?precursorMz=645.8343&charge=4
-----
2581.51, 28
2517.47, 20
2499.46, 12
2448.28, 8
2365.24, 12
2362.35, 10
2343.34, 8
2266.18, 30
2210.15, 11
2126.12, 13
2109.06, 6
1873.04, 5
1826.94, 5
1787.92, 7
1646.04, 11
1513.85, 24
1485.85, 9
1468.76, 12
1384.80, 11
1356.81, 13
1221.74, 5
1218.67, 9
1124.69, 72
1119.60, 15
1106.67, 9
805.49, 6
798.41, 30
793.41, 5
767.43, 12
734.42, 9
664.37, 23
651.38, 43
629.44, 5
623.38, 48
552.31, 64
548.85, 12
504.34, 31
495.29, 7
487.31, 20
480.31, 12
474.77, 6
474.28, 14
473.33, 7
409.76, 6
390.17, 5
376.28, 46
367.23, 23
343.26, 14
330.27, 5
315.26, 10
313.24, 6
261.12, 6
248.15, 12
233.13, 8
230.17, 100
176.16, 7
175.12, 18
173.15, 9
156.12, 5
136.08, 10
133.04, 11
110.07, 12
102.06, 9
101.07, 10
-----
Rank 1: [+229.1629]-IHTGEK[+229.1629]PYEC[+57.0215]NEC[+57.0215]QK[+229.1629] - very high
Chemical formula: C102[13C]12H181N26[15N]3O34S2 | Monoisotopic mass: 2579.3081 Da | Error: +0.0 ppm | Matched intensity: 46% | Cleavages seen: 11 of 14 | Measured neutral mass: 2579.308 Da | Order not shown by the fragments: T3-E5, C10-N11
Matched peaks:
-----
2581.51, 28 [?]
2517.47, 20 [?]
2499.46, 12 [?]
2448.28, 8 [?]
2365.24, 12 [?]
2362.35, 10 [?]
2343.34, 8 [?]
2266.18, 30 [?]
2210.15, 11 [?]
2126.12, 13 [?]
2109.06, 6 [?]
1873.04, 5 [?]
1826.94, 5 [?]
1787.92, 7 [b11]
1646.04, 11 [?]
1513.85, 24 [b9]
1485.85, 9 [a9]
1468.76, 12 [?]
1384.80, 11 [b8]
1356.81, 13 [a8]
1221.74, 5 [b7]
1218.67, 9 [?]
1124.69, 72 [b6]
1119.60, 15 [?]
1106.67, 9 [b6-H2O]
805.49, 6 [?]
798.41, 30 [?]
793.41, 5 [y4]
767.43, 12 [b5]
734.42, 9 [?]
664.37, 23 [y3]
651.38, 43 [?]
629.44, 5 [?]
623.38, 48 [?]
552.31, 64 [?]
548.85, 12 [?]
504.34, 31 [y2]
495.29, 7 [?]
487.31, 20 [y2-NH3]
480.31, 12 [b2]
474.77, 6 [?]
474.28, 14 [?]
473.33, 7 [?]
409.76, 6 [?]
390.17, 5 [int(PYE)]
376.28, 46 [y1]
367.23, 23 [?]
343.26, 14 [b1]
330.27, 5 [?]
315.26, 10 [a1]
313.24, 6 [?]
261.12, 6 [?]
248.15, 12 [?]
233.13, 8 [?]
230.17, 100 [whole tag]
176.16, 7 [?]
175.12, 18 [?]
173.15, 9 [?]
156.12, 5 [?]
136.08, 10 [imm(Y)]
133.04, 11 [imm(C(cam))]
110.07, 12 [imm(H)]
102.06, 9 [imm(E)]
101.07, 10 [imm(Q)]
-----

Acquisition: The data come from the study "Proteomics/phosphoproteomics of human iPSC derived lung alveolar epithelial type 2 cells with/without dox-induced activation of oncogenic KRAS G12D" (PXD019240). The origin of the sample is Homo sapiens. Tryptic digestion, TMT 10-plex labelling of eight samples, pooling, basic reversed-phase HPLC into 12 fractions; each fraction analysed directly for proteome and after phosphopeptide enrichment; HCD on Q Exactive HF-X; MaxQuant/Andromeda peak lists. The peptides result from digestion with trypsin. Mass spectrometer used: Q Exactive HF-X. Charge deconvolution was applied to those fragments whose charge was readable.